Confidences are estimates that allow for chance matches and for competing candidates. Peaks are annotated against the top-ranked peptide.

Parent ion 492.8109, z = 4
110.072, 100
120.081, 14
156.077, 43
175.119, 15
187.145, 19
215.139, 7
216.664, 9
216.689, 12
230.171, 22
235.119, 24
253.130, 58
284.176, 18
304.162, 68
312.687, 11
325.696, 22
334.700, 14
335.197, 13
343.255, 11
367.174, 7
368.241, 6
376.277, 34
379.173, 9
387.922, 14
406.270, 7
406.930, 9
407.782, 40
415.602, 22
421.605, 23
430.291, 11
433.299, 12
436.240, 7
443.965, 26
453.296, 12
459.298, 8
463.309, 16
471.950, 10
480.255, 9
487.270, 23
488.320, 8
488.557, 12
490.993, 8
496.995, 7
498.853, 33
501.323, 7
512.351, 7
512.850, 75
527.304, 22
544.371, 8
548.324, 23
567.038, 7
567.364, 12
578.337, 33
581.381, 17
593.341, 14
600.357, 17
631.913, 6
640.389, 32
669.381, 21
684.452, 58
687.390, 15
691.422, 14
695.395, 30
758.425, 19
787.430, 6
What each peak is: imm. H at 110.072 | b5²⁺ at 512.850 | y2 at 253.130 | y1 at 156.077 | b3²⁺ at 407.782 | y2-H2O at 235.119 | b7³⁺ at 421.605 | tag ion at 230.171 | b6²⁺ at 581.381 | b6³⁺ at 387.922 | y5 at 593.341 | p-NH3⁴⁺ at 488.557 | b1 at 343.255 | y4 at 480.255 | b8³⁺ at 459.298 | b9³⁺ at 496.995 | y3 at 367.174
Proposed peptide: (+229.16)-INK(+229.16)PIHTIILNPH (confidence 0.99)
Monoisotopic mass: 1967.2086 Da
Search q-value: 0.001
Protein match: Calcium/calmodulin-dependent protein kinase type II subunit delta (Camk2d, P15791)
Position in protein: 440-452
Measured neutral mass: 1967.214 Da
Peptide ends: one end was not made by the enzyme
Order not fixed by the main ion series: N2-K3, P4-I5

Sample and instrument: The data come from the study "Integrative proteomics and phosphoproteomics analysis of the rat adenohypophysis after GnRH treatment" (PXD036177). The biological material was derived from Rattus norvegicus. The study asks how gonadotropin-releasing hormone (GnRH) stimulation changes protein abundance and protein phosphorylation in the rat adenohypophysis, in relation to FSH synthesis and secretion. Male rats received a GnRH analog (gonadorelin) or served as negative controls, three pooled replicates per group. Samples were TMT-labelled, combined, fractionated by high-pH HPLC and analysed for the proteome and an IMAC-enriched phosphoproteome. The sample: material: adenohypophysis; multiplexed conditions: negative control and GnRH (gonadorelin) treated. The peptides come from proteins digested with trypsin. Precursors were fragmented using HCD; instrument: Q Exactive HF.